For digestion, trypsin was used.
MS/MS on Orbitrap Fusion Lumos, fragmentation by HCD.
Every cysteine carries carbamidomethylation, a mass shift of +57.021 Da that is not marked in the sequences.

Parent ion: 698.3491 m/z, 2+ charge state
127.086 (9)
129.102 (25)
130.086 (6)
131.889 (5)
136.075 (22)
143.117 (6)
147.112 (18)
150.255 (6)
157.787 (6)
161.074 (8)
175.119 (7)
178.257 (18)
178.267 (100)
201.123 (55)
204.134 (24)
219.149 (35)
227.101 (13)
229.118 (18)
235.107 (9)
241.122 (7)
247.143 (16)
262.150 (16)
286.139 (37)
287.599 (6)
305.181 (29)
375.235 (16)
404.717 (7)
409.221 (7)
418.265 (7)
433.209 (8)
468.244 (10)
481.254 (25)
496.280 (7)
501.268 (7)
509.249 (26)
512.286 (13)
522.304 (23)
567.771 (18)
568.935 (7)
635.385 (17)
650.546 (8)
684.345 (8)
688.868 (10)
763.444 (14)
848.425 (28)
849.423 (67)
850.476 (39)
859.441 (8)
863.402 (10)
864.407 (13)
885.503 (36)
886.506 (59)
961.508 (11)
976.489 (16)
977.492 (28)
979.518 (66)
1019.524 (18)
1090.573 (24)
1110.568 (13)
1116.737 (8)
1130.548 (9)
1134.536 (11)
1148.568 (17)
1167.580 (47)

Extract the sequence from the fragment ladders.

The uncharged mass of the precursor at m/z 698.3491 (2+) is 1394.684 Da.

y ladder, starting at 19.018 for water plus a proton, read from the C-terminus:
y1 175.119: +156.101 = R
y2 262.150: +87.031 = S
y3 375.235: +113.085 = L/I
y4 522.304: +147.069 = F
y5 635.385: +113.081 = L/I
y6 763.444: +128.059 = Q
y7 850.476: +87.032 = S
y8 979.518: +129.042 = E
y9 1110.568: +131.050 = M
y10 1167.580: +57.012 = G
From the last y ion to the intact peptide (MH+): 228.11 = perhaps D + L/I, or E + V, or M + P (order unknown)

b ladder as read from the N-terminus, with a proton (1.007) as the base:
b2 229.118: +228.111 = perhaps D + L/I, or E + V, or M + P (order unknown)
b3 286.139: +57.021 = G

Combined: <228.111>GMESQLFLSR. These steps give only the mass of each gap. L = Leu or Ile.

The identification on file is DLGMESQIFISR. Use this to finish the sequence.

DL weighs 228.111, for the gap of 228.111.
The whole peptide comes to 1394.686 Da, against 1394.684 measured.

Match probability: 0.99
Fragment ions:
- 979.52: y8
- 201.12: a2
- 1167.58: y10
- 850.48: y7
- 286.14: b3
- 481.25: y8-H2O++
- 522.30: y4
- 229.12: b2
- 635.39: y5
- 262.15: y2
- 375.24: y3
- 763.44: y6
- 1110.57: y9
- 961.51: y8-H2O
- 175.12: y1